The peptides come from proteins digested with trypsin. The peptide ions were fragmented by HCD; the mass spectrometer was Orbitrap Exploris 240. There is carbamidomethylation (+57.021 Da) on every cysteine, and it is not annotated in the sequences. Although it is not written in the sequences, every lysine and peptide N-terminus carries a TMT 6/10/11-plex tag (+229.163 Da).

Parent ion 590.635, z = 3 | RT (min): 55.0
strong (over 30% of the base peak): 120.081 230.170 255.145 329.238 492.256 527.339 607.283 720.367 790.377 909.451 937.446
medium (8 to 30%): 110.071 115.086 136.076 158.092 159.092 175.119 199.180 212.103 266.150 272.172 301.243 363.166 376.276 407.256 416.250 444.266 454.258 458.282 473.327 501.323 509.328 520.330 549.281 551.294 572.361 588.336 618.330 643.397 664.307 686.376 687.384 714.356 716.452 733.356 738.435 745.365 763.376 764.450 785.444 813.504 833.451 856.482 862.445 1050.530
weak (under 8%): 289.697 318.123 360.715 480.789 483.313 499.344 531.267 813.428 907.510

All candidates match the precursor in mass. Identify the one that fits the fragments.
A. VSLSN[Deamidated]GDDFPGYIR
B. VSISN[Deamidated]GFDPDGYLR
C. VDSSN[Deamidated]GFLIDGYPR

Choose C, VDSSN[Deamidated]GFLIDGYPR.

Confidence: very high, 99%
Explained peaks: 175.119 (y1), 272.172 (y2), 492.256 (y4), 607.283 (y5), 720.367 (y6), 833.451 (y7), 329.238 (b1), 444.266 (b2), 618.330 (b4), 733.356 (b5), 790.377 (b6), 937.446 (b7), 1050.530 (b8), 158.092 (y1-NH3), 255.145 (y2-NH3), 301.243 (a1), 909.451 (a7), 120.081 (F immonium), 136.076 (Y immonium), 230.170 (tag ion)